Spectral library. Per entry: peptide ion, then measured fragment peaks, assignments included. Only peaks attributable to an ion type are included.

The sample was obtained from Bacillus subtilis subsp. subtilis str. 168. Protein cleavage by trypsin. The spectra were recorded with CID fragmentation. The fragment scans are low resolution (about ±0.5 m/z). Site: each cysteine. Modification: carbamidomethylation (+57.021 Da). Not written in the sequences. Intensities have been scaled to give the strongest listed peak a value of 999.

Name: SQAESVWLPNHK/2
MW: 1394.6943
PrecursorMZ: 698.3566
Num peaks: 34
216.09 80 b2
266.20 36 y2-H2O
270.14 72 b3-NH3
284.24 54 y2
287.26 36 b3
399.22 52 b4-NH3
416.21 65 b4
477.33 83 y4-H2O
478.31 120 y4-NH3
495.31 999 y4
496.44 98 y4 isotope
503.30 34 b5
555.41 49 y9++
602.23 130 b6
608.47 516 y5
609.42 60 y5 isotope
770.48 99 b7-H2O
777.52 73 y6-NH3
788.42 108 b7
794.47 954 y6
795.56 162 y6 isotope
883.55 183 b8-H2O
893.49 182 y7
894.53 39 y7 isotope
901.53 234 b8
902.58 48 b8 isotope
963.66 30 y8-NH3
980.64 389 y8
981.70 126 y8 isotope
1109.75 260 y9
1110.61 57 y9 isotope
1180.74 295 y10
1181.63 76 y10 isotope
1249.69 56 b11
Confidence: near certain

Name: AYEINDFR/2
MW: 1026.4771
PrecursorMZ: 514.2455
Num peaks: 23
207.05 315 a2
234.96 287 b2
322.15 177 y2
364.13 236 b3
388.22 21 y6-H2O++
397.18 103 y6++
437.25 62 y3
438.17 15 y3 isotope
449.25 34 a4
469.81 32 y7-H2O++
477.26 179 b4
478.06 31 b4 isotope
478.74 47 y7++
505.07 272 p-H2O++
551.26 464 y4
591.32 37 b5
664.37 573 y5
688.44 67 b6-H2O
706.34 131 b6
775.49 31 y6-H2O
776.52 16 y6-H2O isotope
793.43 999 y6
794.49 24 y6 isotope
Confidence: near certain